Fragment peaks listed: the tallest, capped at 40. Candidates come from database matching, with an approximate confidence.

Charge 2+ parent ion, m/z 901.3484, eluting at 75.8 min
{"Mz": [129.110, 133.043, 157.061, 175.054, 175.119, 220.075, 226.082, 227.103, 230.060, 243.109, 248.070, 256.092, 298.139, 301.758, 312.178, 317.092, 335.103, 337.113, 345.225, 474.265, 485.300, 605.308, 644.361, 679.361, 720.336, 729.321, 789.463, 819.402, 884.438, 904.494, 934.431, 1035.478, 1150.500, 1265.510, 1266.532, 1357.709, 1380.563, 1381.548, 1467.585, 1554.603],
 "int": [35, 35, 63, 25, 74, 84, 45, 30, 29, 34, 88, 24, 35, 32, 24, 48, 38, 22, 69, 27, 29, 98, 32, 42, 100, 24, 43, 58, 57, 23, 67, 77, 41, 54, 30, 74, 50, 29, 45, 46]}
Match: C[Carbamidomethyl]SSSDDDTDVDMEGLR
Posterior probability: 99%
Mass error: +2.5 ppm | Explained intensity: 57% | Bonds covered: 12 of 15 | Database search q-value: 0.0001 | Protein: Pre-B-cell leukemia transcription factor-interacting protein 1 (PBXIP1, Q96AQ6) | Protein positions: 145-160 | Stretches of unproven order: C1-S2, G14-L15
Fragment assignments: 175.119 (y1), 345.225 (y3), 474.265 (y4), 605.308 (y5), 720.336 (y6), 819.402 (y7), 934.431 (y8), 1035.478 (y9), 1150.500 (y10), 1380.563 (y12), 1467.585 (y13), 1554.603 (y14), 248.070 (b2), 335.103 (b3), 230.060 (b2-H2O), 317.092 (b3-H2O), 133.043 (a1), 220.075 (a2)

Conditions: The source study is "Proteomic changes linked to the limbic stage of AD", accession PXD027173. The sample under study is from Homo sapiens. The digesting enzyme was trypsin. Acquired on Q Exactive HF with HCD.